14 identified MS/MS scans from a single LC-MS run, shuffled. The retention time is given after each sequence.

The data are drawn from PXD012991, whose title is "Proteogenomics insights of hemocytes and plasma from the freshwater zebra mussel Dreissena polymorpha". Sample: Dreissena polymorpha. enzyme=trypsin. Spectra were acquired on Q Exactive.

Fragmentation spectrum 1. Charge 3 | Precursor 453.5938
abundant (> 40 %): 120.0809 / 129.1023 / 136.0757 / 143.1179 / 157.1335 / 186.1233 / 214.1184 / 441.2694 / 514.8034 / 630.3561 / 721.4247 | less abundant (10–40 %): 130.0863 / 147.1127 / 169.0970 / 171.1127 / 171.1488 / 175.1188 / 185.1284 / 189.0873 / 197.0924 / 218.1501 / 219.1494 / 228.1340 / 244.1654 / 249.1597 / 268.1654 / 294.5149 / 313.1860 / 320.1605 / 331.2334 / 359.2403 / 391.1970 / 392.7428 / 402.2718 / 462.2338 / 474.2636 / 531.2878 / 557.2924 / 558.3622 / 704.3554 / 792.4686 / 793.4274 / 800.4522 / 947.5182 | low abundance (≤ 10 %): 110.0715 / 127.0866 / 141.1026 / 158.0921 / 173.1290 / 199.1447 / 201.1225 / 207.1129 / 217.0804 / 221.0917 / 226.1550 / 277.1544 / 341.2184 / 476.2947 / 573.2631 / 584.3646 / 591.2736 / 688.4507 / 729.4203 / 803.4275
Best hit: VNVVFADKEIPK
Est. probability: 99%
Other possibilities: none
Interpreted peaks: [(120.0809, "immonium F"), (186.1233, "a2"), (630.3561, "b6"), (214.1184, "b2"), (129.1023, "y1-H2O"), (244.1654, "y2"), (147.1127, "y1"), (474.2636, "y8²⁺"), (947.5182, "y8"), (313.1860, "b3"), (130.0863, "y1-NH3"), (197.0924, "b2-NH3"), (462.2338, "FADK internal"), (800.4522, "y7"), (226.1550, "y2-H2O"), (729.4203, "y6")]
Probable co-eluting peptide: LAYGVALAK, charge 2, m/z 453.28; its peaks: b2 185.1284, y2 218.1501, y3 331.2334, y4 402.2718, y6 558.3622, y7 721.4247
Retention time: 46.9 min

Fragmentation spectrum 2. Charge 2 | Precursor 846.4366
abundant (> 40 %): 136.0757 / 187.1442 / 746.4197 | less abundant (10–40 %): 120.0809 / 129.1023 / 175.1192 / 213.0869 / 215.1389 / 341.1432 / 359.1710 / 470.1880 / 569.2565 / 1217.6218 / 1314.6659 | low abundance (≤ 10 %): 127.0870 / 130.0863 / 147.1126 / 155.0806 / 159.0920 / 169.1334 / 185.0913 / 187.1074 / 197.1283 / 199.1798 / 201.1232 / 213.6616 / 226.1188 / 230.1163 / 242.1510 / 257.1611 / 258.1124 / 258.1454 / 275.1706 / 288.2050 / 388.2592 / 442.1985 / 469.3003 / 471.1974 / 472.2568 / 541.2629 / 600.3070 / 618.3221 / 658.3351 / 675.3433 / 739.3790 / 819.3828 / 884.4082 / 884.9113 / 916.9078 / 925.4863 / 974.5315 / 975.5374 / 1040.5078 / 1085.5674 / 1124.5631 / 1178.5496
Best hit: TLYPDQEVPGGFIQK
Est. probability: 99%
Other possibilities: none
Interpreted peaks: [(746.4197, "y7"), (187.1442, "a2"), (136.0757, "immonium Y"), (215.1389, "b2"), (129.1023, "y1-H2O"), (470.1880, "PDQE internal"), (1314.6659, "y12"), (120.0809, "immonium F"), (341.1432, "PDQ internal"), (213.0869, "PD internal"), (1217.6218, "y11"), (569.2565, "PDQEV internal"), (359.1710, "PGGF internal"), (258.1454, "y2-NH3"), (127.0870, "PG-CO internal"), (147.1126, "y1"), (739.3790, "y13²⁺"), (472.2568, "PGGFI internal"), (275.1706, "y2"), (130.0863, "y1-NH3"), (600.3070, "y11-H2O²⁺"), (1085.5674, "y10-NH3"), (975.5374, "y9 iso1"), (257.1611, "y2-H2O"), (185.0913, "PD-CO internal"), (974.5315, "y9"), (242.1510, "IQ internal"), (197.1283, "b2-H2O"), (388.2592, "y3"), (155.0806, "PG internal")]
Retention time: 63.4 min

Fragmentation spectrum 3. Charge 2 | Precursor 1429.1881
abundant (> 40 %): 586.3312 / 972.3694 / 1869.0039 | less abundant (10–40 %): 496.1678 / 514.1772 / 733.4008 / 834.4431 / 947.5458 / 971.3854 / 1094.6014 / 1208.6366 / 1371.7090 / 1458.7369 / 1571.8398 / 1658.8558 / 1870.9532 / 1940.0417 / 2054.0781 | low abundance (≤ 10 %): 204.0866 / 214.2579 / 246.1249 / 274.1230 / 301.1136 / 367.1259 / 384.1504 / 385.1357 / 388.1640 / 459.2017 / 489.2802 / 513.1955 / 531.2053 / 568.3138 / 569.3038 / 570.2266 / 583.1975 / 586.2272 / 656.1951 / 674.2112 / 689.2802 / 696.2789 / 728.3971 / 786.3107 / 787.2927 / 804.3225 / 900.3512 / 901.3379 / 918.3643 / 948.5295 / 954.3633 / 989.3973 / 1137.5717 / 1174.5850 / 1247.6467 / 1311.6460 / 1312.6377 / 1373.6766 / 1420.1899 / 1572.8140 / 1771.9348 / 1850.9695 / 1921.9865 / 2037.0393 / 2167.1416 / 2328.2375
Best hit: QGDTEC(cam)LNAPISLSYNFLTFPTNVR
Est. probability: 90%
Other possibilities: none
Interpreted peaks: [(1869.0039, "y16"), (586.3312, "y5"), (972.3694, "b9-NH3"), (1458.7369, "y12"), (1658.8558, "y14"), (733.4008, "y6"), (834.4431, "y7"), (1940.0417, "y17"), (2054.0781, "y18"), (1094.6014, "y9"), (1371.7090, "y11"), (971.3854, "b9-H2O"), (1571.8398, "y13"), (514.1772, "b5-NH3"), (1208.6366, "y10"), (947.5458, "y8"), (385.1357, "b4-NH3"), (388.1640, "C(cam)LN internal"), (674.2112, "b6-NH3"), (459.2017, "C(cam)LNA internal"), (1420.1899, "parent-H2O²⁺"), (901.3379, "b8-NH3"), (1771.9348, "y15"), (2167.1416, "y19"), (531.2053, "b5"), (989.3973, "b9"), (900.3512, "b8-H2O"), (1850.9695, "y16-H2O"), (489.2802, "y4"), (918.3643, "b8"), (569.3038, "y5-NH3"), (513.1955, "b5-H2O"), (787.2927, "b7-NH3"), (804.3225, "b7"), (274.1230, "C(cam)L internal"), (786.3107, "b7-H2O"), (2037.0393, "y18-NH3"), (568.3138, "y5-H2O"), (301.1136, "b3"), (384.1504, "b4-H2O")]
Retention time: 86.0 min

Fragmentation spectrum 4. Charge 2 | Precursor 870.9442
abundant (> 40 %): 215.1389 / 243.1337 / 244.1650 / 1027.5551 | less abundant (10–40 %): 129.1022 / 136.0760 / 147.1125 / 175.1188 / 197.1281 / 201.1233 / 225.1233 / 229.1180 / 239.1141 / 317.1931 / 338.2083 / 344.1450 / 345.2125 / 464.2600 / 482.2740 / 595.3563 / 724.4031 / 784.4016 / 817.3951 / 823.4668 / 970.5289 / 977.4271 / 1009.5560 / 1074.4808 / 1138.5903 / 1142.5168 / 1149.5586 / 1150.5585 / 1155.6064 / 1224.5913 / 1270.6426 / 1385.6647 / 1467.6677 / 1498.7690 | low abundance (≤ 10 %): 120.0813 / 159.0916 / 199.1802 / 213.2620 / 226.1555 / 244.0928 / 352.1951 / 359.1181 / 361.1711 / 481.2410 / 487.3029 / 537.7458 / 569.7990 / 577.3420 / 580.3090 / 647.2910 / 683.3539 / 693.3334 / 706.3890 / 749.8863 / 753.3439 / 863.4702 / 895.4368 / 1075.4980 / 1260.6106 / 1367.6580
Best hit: EILDDQGFVEIHTPK
Est. probability: 99%
Other possibilities: none
Interpreted peaks: [(215.1389, "a2"), (243.1337, "b2"), (1027.5551, "y9"), (244.1650, "y2"), (129.1022, "y1-H2O"), (1385.6647, "y12"), (345.2125, "y3"), (724.4031, "y6"), (823.4668, "y7"), (229.1180, "LD internal"), (344.1450, "LDD internal"), (482.2740, "y4"), (1270.6426, "y11"), (970.5289, "y8"), (1009.5560, "y9-H2O"), (147.1125, "y1"), (239.1141, "HT internal"), (338.2083, "b3-H2O"), (1138.5903, "y10-NH3"), (464.2600, "y4-H2O"), (225.1233, "b2-H2O"), (595.3563, "y5"), (1155.6064, "y10"), (201.1233, "LD-CO internal"), (120.0813, "immonium F"), (753.3439, "b7-H2O"), (244.0928, "DQ internal"), (569.7990, "y10-NH3²⁺"), (359.1181, "DDQ internal"), (481.2410, "EIHT internal"), (706.3890, "y6-H2O"), (749.8863, "y13²⁺"), (226.1555, "y2-H2O"), (1367.6580, "y12-H2O"), (352.1951, "IHT internal"), (577.3420, "y5-H2O"), (693.3334, "y12²⁺")]
Retention time: 61.1 min

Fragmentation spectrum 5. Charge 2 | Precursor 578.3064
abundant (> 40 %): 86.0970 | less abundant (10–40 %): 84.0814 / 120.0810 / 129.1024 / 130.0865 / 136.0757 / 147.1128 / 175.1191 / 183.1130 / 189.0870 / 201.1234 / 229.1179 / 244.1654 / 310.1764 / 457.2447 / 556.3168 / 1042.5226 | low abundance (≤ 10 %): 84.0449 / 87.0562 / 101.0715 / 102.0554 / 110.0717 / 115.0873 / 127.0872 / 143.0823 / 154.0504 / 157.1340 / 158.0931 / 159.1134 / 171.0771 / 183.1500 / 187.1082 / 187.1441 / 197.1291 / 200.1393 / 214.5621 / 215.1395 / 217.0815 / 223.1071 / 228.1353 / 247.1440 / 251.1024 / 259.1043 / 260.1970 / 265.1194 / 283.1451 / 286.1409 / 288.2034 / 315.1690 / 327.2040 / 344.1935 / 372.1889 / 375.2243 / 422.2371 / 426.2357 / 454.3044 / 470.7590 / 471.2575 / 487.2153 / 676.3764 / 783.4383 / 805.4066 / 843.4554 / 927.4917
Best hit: LDGSNLVFYK
Est. probability: 99%
Other possibilities: none
Interpreted peaks: [(86.0970, "immonium L/I"), (136.0757, "immonium Y"), (129.1024, "y1-H2O"), (120.0810, "immonium F"), (457.2447, "y3"), (147.1128, "y1"), (201.1234, "a2"), (84.0814, "immonium K-NH3"), (229.1179, "b2"), (310.1764, "y2"), (130.0865, "y1-NH3"), (1042.5226, "y9"), (556.3168, "y4"), (927.4917, "y8"), (487.2153, "b5"), (372.1889, "GSNL internal"), (87.0562, "immonium N"), (259.1043, "GSN internal"), (783.4383, "y6"), (327.2040, "NLV internal"), (228.1353, "NL internal"), (315.1690, "SNL internal"), (200.1393, "NL-CO internal"), (286.1409, "b3"), (247.1440, "VF internal")]
Retention time: 61.0 min

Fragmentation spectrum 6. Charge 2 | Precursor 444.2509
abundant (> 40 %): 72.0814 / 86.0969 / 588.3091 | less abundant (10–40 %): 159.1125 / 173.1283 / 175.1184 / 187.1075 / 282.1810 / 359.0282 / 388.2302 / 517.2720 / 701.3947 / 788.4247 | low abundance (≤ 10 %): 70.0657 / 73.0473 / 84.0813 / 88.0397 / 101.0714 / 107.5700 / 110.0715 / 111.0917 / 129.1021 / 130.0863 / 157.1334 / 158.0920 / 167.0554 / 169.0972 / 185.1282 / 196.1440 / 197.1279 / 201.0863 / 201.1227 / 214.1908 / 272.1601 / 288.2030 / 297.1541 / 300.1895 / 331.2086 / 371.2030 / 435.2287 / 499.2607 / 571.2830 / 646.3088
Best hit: VSIAEGGVR
Est. probability: 99%
Other possibilities: none
Interpreted peaks: [(86.0969, "immonium L/I"), (588.3091, "y6"), (72.0814, "immonium V"), (388.2302, "y4"), (517.2720, "y5"), (701.3947, "y7"), (187.1075, "b2"), (788.4247, "y8"), (159.1125, "a2"), (282.1810, "b3-H2O"), (173.1283, "SI-CO internal"), (175.1184, "y1"), (185.1282, "IA internal"), (201.1227, "SI internal"), (157.1334, "IA-CO internal"), (169.0972, "b2-H2O"), (371.2030, "y4-NH3"), (499.2607, "y5-H2O"), (272.1601, "SIA internal"), (201.0863, "AE internal"), (571.2830, "y6-NH3"), (158.0920, "y1-NH3"), (331.2086, "y3"), (300.1895, "b3")]
Retention time: 30.5 min

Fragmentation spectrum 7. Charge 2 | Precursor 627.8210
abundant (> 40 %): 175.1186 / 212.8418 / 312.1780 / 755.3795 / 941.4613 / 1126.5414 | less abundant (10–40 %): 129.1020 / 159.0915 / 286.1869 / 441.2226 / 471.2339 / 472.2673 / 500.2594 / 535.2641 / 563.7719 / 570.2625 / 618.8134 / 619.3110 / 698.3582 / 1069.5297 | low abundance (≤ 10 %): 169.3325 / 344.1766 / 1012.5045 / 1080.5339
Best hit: KGGAWGKEEHR
Est. probability: 99%
Other possibilities: none
Interpreted peaks: [(755.3795, "y6"), (312.1780, "y2"), (1126.5414, "y10"), (941.4613, "y7"), (175.1186, "y1"), (563.7719, "y10²⁺"), (159.0915, "immonium W"), (619.3110, "parent-NH3²⁺"), (698.3582, "y5"), (570.2625, "y4"), (471.2339, "y7²⁺"), (500.2594, "b5"), (472.2673, "a5"), (618.8134, "parent-H2O²⁺"), (535.2641, "y9²⁺"), (441.2226, "y3"), (1069.5297, "y9"), (1080.5339, "b10"), (1012.5045, "y8")]
Retention time: 8.3 min

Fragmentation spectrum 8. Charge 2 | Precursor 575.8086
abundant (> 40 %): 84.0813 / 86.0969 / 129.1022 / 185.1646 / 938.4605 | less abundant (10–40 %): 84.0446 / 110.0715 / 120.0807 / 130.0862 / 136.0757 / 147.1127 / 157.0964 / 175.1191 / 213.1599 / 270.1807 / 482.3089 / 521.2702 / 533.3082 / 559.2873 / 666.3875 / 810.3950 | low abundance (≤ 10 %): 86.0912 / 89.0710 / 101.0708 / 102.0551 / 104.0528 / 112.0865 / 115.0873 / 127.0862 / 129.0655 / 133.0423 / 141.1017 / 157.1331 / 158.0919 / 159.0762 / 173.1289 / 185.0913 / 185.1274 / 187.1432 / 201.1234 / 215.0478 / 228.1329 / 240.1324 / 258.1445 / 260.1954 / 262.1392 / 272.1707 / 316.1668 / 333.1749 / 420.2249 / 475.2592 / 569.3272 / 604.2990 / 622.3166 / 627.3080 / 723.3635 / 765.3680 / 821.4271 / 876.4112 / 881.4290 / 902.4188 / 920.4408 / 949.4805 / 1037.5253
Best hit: LVGASTTTC(cam)LK
Est. probability: 99%
Other possibilities: none
Interpreted peaks: [(86.0969, "immonium L/I"), (185.1646, "a2"), (129.1022, "y1-H2O"), (938.4605, "y9"), (84.0813, "immonium K-NH3"), (213.1599, "b2"), (147.1127, "y1"), (810.3950, "y7"), (270.1807, "b3"), (130.0862, "y1-NH3"), (157.0964, "VG internal"), (521.2702, "y4"), (420.2249, "y3"), (622.3166, "y5"), (723.3635, "y6"), (101.0708, "GA-CO internal"), (881.4290, "y8"), (260.1954, "y2"), (604.2990, "y5-H2O"), (1037.5253, "y10"), (228.1329, "VGA internal"), (133.0423, "immonium C(cam)"), (129.0655, "GA internal"), (920.4408, "y9-H2O"), (159.0762, "AS internal")]
Retention time: 33.7 min

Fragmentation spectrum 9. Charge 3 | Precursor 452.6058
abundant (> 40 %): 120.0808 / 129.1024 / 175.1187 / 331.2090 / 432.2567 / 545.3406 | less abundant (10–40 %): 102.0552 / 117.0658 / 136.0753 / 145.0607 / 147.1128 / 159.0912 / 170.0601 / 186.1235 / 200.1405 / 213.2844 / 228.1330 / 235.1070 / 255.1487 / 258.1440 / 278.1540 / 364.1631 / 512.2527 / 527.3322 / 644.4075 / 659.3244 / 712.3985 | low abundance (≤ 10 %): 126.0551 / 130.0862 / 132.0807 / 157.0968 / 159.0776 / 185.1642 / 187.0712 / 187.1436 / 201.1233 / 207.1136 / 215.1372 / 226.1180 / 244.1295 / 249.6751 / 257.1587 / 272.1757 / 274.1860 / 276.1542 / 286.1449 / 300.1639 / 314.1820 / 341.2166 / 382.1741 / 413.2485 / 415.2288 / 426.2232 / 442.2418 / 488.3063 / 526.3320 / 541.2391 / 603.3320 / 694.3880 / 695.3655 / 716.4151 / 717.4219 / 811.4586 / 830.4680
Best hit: GKNLLGEVLTGVR
Est. probability: 99%
Other possibilities: none
Interpreted peaks: [(432.2567, "y4"), (545.3406, "y5"), (129.1024, "GV-CO internal"), (175.1187, "y1"), (331.2090, "y3"), (712.3985, "b7"), (186.1235, "b2"), (102.0552, "immonium E"), (644.4075, "y6"), (200.1405, "NL-CO internal"), (228.1330, "NL internal"), (258.1440, "TGV internal"), (527.3322, "y5-H2O"), (830.4680, "y8"), (215.1372, "LT internal"), (187.0712, "GE internal"), (272.1757, "a3"), (300.1639, "b3"), (695.3655, "b7-NH3"), (811.4586, "b8"), (341.2166, "NLL internal"), (415.2288, "y4-NH3"), (413.2485, "b4"), (274.1860, "y2"), (314.1820, "y3-NH3"), (159.0776, "TG internal"), (157.0968, "GV internal"), (187.1436, "LT-CO internal"), (526.3320, "b5"), (257.1587, "y2-NH3"), (694.3880, "b7-H2O")]
Retention time: 64.2 min

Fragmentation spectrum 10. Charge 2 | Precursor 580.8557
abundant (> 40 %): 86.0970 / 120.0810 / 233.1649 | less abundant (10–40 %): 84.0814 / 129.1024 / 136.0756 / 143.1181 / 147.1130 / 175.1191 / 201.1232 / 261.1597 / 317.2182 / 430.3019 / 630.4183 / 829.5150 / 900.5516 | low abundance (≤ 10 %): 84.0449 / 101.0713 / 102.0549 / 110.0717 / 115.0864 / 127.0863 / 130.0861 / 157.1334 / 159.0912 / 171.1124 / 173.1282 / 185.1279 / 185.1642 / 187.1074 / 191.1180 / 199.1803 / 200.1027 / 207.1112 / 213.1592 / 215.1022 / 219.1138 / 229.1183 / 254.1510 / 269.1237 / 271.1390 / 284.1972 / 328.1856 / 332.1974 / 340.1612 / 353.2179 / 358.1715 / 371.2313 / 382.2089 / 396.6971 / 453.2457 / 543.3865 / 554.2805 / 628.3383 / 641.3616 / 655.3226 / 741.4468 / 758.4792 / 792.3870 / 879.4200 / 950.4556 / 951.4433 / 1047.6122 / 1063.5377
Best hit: LFAAQSIIGLK
Est. probability: 99%
Other possibilities: none
Interpreted peaks: [(86.0970, "immonium L/I"), (120.0810, "immonium F"), (233.1649, "a2"), (900.5516, "y9"), (261.1597, "b2"), (143.1181, "IG-CO internal"), (129.1024, "y1-H2O"), (829.5150, "y8"), (317.2182, "y3"), (430.3019, "y4"), (84.0814, "immonium K-NH3"), (201.1232, "SI internal"), (147.1130, "y1"), (630.4183, "y6"), (758.4792, "y7"), (332.1974, "b3"), (219.1138, "FA internal"), (171.1124, "IG internal"), (191.1180, "FA-CO internal"), (741.4468, "y7-NH3"), (130.0861, "y1-NH3"), (84.0449, "immonium Q-NH3"), (358.1715, "AAQS internal"), (1047.6122, "y10"), (543.3865, "y5"), (101.0713, "immonium Q"), (173.1282, "SI-CO internal"), (200.1027, "AQ internal"), (271.1390, "AAQ internal"), (284.1972, "IIG internal"), (371.2313, "y7-NH3²⁺")]
Retention time: 72.3 min

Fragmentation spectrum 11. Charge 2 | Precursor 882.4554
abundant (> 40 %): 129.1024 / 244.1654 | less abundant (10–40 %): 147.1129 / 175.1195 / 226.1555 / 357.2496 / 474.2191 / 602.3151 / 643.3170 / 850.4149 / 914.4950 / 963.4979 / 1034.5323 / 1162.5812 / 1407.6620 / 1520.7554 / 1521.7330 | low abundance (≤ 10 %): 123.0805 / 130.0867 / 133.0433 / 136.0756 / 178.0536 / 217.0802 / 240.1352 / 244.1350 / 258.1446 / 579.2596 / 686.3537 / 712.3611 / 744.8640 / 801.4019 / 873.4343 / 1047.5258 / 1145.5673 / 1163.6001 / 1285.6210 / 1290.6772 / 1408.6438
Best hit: KETDKQALGC(cam)FELPK
Est. probability: 99%
Other possibilities: none
Interpreted peaks: [(244.1654, "y2"), (129.1024, "y1-H2O"), (850.4149, "y7"), (1034.5323, "y9"), (147.1129, "y1"), (602.3151, "b5"), (474.2191, "b4"), (226.1555, "y2-H2O"), (914.4950, "b8"), (1407.6620, "b12"), (357.2496, "y3"), (963.4979, "y8"), (712.3611, "b6-H2O"), (240.1352, "b2-H2O"), (1145.5673, "y10-NH3"), (1290.6772, "y11"), (130.0867, "y1-NH3"), (258.1446, "b2"), (217.0802, "TD internal"), (133.0433, "immonium C(cam)")]
Retention time: 44.6 min

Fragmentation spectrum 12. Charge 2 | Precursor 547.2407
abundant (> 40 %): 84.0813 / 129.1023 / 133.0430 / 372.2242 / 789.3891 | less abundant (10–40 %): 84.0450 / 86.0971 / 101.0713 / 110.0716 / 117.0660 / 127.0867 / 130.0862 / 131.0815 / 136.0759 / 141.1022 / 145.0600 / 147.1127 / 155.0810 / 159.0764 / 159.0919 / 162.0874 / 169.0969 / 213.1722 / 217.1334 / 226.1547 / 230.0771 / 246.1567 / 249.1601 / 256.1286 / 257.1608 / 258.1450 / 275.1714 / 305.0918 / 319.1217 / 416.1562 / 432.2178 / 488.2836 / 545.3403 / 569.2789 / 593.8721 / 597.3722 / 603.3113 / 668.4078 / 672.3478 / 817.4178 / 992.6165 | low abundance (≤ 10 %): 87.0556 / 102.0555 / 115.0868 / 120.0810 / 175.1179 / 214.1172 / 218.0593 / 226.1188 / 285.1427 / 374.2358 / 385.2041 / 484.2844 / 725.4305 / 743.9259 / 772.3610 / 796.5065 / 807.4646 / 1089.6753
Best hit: SGC(cam)WDNVQK
Est. probability: 99%
Other possibilities: none
Interpreted peaks: [(133.0430, "immonium C(cam)"), (129.1023, "y1-H2O"), (84.0813, "immonium K-NH3"), (789.3891, "y6"), (147.1127, "y1"), (603.3113, "y5"), (305.0918, "b3"), (130.0862, "y1-NH3"), (275.1714, "y2"), (258.1450, "y2-NH3"), (145.0600, "b2"), (159.0919, "immonium W"), (488.2836, "y4"), (257.1608, "y2-H2O"), (84.0450, "immonium Q-NH3"), (117.0660, "a2"), (416.1562, "WDN internal"), (101.0713, "immonium Q"), (374.2358, "y3"), (772.3610, "y6-NH3"), (87.0556, "immonium N")]
Retention time: 28.8 min

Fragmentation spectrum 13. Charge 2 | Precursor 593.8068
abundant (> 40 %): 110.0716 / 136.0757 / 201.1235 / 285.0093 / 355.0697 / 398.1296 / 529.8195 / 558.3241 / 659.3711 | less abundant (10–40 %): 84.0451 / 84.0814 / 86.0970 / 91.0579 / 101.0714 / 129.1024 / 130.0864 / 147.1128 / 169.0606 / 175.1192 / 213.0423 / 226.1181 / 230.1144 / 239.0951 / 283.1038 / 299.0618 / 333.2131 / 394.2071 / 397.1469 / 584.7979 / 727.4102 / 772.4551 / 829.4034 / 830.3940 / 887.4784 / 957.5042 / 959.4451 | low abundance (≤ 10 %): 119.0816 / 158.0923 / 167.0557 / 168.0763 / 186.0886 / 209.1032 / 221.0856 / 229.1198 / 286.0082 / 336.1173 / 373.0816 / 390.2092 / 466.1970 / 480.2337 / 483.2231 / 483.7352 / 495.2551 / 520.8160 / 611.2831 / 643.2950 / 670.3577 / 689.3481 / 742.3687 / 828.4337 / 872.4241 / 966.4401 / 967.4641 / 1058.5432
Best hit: QGNDITPQSVK
Est. probability: 99%
Other possibilities: none
Interpreted peaks: [(558.3241, "y5"), (398.1296, "b4-NH3"), (659.3711, "y6"), (129.1024, "y1-H2O"), (86.0970, "immonium L/I"), (147.1128, "y1"), (84.0814, "immonium K-NH3"), (584.7979, "parent-H2O²⁺"), (283.1038, "b3-NH3"), (333.2131, "y3"), (84.0451, "immonium Q-NH3"), (397.1469, "b4-H2O"), (101.0714, "a1"), (130.0864, "y1-NH3"), (772.4551, "y7"), (887.4784, "y8"), (169.0606, "b2-NH3"), (168.0763, "b2-H2O"), (186.0886, "b2"), (1058.5432, "y10"), (611.2831, "b6-H2O"), (158.0923, "a2")]
Retention time: 26.6 min

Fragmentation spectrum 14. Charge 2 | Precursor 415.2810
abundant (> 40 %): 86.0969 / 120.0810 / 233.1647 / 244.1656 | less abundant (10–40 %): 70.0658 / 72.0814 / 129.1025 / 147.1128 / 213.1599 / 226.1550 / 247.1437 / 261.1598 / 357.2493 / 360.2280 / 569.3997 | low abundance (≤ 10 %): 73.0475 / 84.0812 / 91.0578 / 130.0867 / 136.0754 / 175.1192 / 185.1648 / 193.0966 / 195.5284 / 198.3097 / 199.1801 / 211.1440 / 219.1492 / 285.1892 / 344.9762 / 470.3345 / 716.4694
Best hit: LFVIIPK
Est. probability: 99%
Other possibilities: none
Interpreted peaks: [(244.1656, "y2"), (86.0969, "immonium L/I"), (120.0810, "immonium F"), (233.1647, "a2"), (261.1598, "b2"), (72.0814, "immonium V"), (360.2280, "b3"), (213.1599, "VI internal"), (569.3997, "y5"), (357.2493, "y3"), (147.1128, "y1"), (226.1550, "y2-H2O"), (247.1437, "FV internal"), (70.0658, "immonium P"), (129.1025, "y1-H2O"), (84.0812, "immonium K-NH3"), (185.1648, "VI-CO internal"), (219.1492, "FV-CO internal"), (470.3345, "y4"), (716.4694, "y6"), (211.1440, "IP internal"), (130.0867, "y1-NH3")]
Retention time: 66.7 min